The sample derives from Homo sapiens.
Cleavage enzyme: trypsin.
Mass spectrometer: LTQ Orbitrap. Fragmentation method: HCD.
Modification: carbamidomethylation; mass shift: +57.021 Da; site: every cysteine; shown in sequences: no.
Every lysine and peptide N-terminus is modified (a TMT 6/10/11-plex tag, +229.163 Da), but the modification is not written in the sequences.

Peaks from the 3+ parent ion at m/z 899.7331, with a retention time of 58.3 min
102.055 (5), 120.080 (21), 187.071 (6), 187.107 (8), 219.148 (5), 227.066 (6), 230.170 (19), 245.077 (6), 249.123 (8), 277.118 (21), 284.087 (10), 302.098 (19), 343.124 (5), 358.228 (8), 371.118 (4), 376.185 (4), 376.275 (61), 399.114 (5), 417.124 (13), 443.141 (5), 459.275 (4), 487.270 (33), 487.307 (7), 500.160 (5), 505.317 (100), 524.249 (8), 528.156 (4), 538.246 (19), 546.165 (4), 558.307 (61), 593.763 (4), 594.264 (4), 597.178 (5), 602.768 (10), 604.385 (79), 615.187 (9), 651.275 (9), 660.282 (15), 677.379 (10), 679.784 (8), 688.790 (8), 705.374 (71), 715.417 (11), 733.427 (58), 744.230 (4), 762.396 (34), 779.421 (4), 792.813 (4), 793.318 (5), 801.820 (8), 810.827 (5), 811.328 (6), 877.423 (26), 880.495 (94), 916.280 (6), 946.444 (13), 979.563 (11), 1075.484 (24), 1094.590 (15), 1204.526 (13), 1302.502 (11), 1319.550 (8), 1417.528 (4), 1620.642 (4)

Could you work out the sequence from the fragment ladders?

The neutral mass of the precursor (m/z 899.7331, 3+) is 2696.177 Da.

y series, read from the C-terminus, beginning at water plus a proton (19.018):
y1 376.275: +357.257 = K(+229.16)
y2 505.317: +129.042 = E
y3 604.385: +99.068 = V
y4 733.427: +129.042 = E
y5 880.495: +147.068 = F
y6 979.563: +99.068 = V
y7 1094.590: +115.027 = D
What is left from the last y ion to MH+: 1602.59 = a gap that this step does not resolve

b fragments, read from the N-terminus, starting with one proton (1.007):
b? 358.228: +357.221 = a gap that may be Q, or A + G, after taking off the terminal +229.16 (this step gives no order)
b? 487.270: +129.042 = E
b? 558.307: +71.037 = A
b? 705.374: +147.067 = F
b? 762.396: +57.022 = G
b? 877.423: +115.027 = D
b? 1302.502: +425.079 = a gap that this step does not resolve
b? 1417.528: +115.026 = D

Between the cleavages of b 1417.528 and y 1094.590, by the precursor mass: 186.07 = a gap that may be W, or A + D, or E + G (this step gives no order)

Reading, N- to C-terminus: (357.221 Da)EAFGD(425.079 Da)D(186.07 Da)DVFEVEK (unresolved stretches are given as masses).

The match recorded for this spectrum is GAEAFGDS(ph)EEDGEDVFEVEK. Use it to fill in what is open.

Gap 357.221 -> (tmt)-GA (357.222)
Gap 425.079 -> S(ph)EE (425.084)
Gap 186.07 -> GE (186.064)
The whole peptide comes to 2696.178 Da, against 2696.177 measured.

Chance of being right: 99%
Interpreted peaks:
mz,ion
102.055,imm E
120.080,imm F
187.071,int. GE
227.066,int. ED-H2O
230.170,intact tag
245.077,int. ED
249.123,int. FE-CO
277.118,int. FE
284.087,int. EDG-H2O
302.098,int. EDG
358.228,b2
376.185,int. VFE
376.275,y1
417.124,int. DGED
459.275,a3
487.270,b3
487.307,y2-H2O
505.317,y2
558.307,b4
604.385,y3
677.379,a5
705.374,b5
715.417,y4-H2O
733.427,y4
762.396,b6
877.423,b7
880.495,y5
946.444,b8-H3PO4
979.563,y6
1075.484,b9-H3PO4
1094.590,y7
1204.526,b10-H3PO4
1302.502,b10
1319.550,b11-H3PO4
1417.528,b11
1620.642,b14-H3PO4